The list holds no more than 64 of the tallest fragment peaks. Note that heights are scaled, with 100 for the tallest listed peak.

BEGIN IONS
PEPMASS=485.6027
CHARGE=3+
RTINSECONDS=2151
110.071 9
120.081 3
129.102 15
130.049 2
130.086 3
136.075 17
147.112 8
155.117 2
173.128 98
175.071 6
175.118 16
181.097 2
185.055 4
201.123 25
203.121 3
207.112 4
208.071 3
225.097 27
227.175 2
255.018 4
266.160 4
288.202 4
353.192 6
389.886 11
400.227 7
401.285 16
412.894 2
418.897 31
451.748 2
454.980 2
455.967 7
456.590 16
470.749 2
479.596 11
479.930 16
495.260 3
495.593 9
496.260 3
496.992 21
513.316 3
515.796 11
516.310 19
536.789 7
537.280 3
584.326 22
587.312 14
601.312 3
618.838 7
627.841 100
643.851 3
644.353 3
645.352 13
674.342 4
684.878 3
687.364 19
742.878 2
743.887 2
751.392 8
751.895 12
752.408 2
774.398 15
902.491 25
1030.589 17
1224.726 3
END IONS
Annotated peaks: 627.841 = y10^2; 173.128 = a2; 418.897 = y10^3; 225.097 = int. SH; 902.491 = y7; 201.123 = b2; 584.326 = y9^2; 516.310 = y4; 1030.589 = y8; 401.285 = y3; 456.590 = y11^3; 175.118 = y1; 479.930 = precursor-NH3^3; 774.398 = y6; 645.352 = y5; 515.796 = y8^2; 479.596 = precursor-H2O^3; 389.886 = y9^3; 110.071 = immonium H; 618.838 = y10-H2O^2; 353.192 = int. SHK; 266.160 = int. HK; 288.202 = y2; 451.748 = y7^2; 227.175 = int. LL
Plausible peptides:
1) SLSHKKEEDLLR - very strong, 99%
Elemental formula: C62H107N19O21
Explained intensity: 70%
Bond coverage: 11 of 11
Order taken from the database: none

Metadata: Sample origin: Homo sapiens. Fragmentation by HCD.